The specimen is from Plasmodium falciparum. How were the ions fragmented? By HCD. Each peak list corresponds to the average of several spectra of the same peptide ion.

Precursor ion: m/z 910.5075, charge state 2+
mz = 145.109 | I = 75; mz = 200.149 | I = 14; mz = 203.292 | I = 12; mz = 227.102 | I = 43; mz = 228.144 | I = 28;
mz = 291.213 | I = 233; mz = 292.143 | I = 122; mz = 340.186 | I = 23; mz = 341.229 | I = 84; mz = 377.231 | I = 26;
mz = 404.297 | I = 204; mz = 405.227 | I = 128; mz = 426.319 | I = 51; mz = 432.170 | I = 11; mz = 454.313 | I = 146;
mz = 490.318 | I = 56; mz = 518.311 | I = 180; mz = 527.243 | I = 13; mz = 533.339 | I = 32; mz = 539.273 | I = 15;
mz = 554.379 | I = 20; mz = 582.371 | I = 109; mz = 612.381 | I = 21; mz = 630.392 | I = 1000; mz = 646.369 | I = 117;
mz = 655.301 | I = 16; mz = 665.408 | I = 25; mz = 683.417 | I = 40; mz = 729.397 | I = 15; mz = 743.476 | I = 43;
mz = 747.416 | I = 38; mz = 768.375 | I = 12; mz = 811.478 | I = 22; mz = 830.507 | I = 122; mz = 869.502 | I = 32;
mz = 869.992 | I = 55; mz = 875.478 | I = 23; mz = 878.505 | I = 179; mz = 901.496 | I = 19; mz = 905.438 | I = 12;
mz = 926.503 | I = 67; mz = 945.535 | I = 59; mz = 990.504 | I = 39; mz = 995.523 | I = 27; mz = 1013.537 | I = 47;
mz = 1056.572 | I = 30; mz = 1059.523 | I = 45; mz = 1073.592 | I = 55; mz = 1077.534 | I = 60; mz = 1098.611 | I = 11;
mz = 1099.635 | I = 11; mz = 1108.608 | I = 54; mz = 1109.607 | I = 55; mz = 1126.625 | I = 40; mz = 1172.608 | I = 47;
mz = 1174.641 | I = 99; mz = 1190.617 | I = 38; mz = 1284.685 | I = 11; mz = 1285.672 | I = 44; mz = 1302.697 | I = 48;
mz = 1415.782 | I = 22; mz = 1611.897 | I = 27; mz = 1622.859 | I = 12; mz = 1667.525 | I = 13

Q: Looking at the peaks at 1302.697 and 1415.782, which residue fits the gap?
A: For a gap of 113.085, the match is leucine or isoleucine (L/I), with residue mass 113.084.

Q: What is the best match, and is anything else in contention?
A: [iTRAQ4plex]-M[Oxidation]LIQTQDSIPEIK[iTRAQ4plex] (99%)

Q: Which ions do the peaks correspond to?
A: 291.213 = y1, 404.297 = y2, 533.339 = y3, 630.392 = y4, 743.476 = y5, 830.507 = y6, 945.535 = y7, 1073.592 = y8, 1174.641 = y9, 1302.697 = y10, 1415.782 = y11, 292.143 = b1, 405.227 = b2, 518.311 = b3, 646.369 = b4, 747.416 = b5, 875.478 = b6, 990.504 = b7, 1077.534 = b8, 1190.617 = b9, 612.381 = y4-H2O, 1056.572 = y8-NH3, 1284.685 = y10-H2O, 1285.672 = y10-NH3, 341.229 = b2-CH4SO, 454.313 = b3-CH4SO, 582.371 = b4-CH4SO, 683.417 = b5-CH4SO, 811.478 = b6-CH4SO, 926.503 = b7-CH4SO, 1013.537 = b8-CH4SO, 1059.523 = b8-H2O, 1126.625 = b9-CH4SO, 1172.608 = b9-H2O, 377.231 = a2, 490.318 = a3, 878.505 = precursor-CH4SO(2+), 901.496 = precursor-H2O(2+), 227.102 = int(PE), 340.186 = int(IPE), 432.170 = int(TQDS), 145.109 = tag ion

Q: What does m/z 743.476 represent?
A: m/z 743.476, ion y5, the last 5 residues (IPEIK), charge 1+.

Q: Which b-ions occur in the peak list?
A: b1, b2, b3, b4, b5, b6, b7, b8 and b9.